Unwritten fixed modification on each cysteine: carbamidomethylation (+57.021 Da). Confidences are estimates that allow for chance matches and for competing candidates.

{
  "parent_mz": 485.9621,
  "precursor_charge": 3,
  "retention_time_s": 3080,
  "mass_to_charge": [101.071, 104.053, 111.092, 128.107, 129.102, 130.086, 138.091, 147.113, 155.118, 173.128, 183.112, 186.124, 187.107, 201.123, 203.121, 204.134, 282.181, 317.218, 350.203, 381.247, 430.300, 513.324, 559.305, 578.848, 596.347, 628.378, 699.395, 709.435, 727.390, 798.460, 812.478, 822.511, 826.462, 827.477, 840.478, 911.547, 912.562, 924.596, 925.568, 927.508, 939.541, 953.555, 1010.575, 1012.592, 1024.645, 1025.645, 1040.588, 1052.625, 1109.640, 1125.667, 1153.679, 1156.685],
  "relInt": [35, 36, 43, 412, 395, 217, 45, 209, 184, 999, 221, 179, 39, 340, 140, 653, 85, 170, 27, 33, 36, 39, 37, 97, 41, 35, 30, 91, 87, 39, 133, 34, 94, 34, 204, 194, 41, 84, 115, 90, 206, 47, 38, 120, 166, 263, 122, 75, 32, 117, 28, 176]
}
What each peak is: 173.128 [a(2)], 204.134 [y(2)], 129.102 [y(1)-H2O], 201.123 [b(2)], 1025.645 [y(10)], 183.112 [b(2)-H2O], 130.086 [y(1)-NH3], 147.113 [y(1)], 186.124 [y(2)-H2O], 1156.685 [y(11)], 317.218 [y(3)], 578.848 [y(11) 2+], 282.181 [b(3)-H2O], 924.596 [y(9)], 513.324 [y(10) 2+], 187.107 [y(2)-NH3], 430.300 [y(4)], 104.053 [immonium M], 628.378 [y(12) 2+], 381.247 [internal PGIL]
Assignment: VTVMTARPGILIGK, 99%
Mods: none
Molecular formula: C65H118N18O17S
Calculated mass: 1454.8643 Da
Error: +0.1 ppm
Explained intensity: 58%
Bond coverage: 8 of 13
Protein: Small ribosomal subunit protein uS3 (rpsC, A0A1I7NCT6)
Protein positions: 66-79
Precursor neutral mass: 1454.864 Da
Residues the ladder does not order: V1-T2, A6-I10

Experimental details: The sample was obtained from Hyphomicrobium sp. MC8b. Sample conditions: strain: MC8b; material: cells; medium: mineral minimal medium; time: exponential phase; genome: PRJEB40967. Enzymatic digestion was performed using trypsin. The instrument was Q Exactive HF.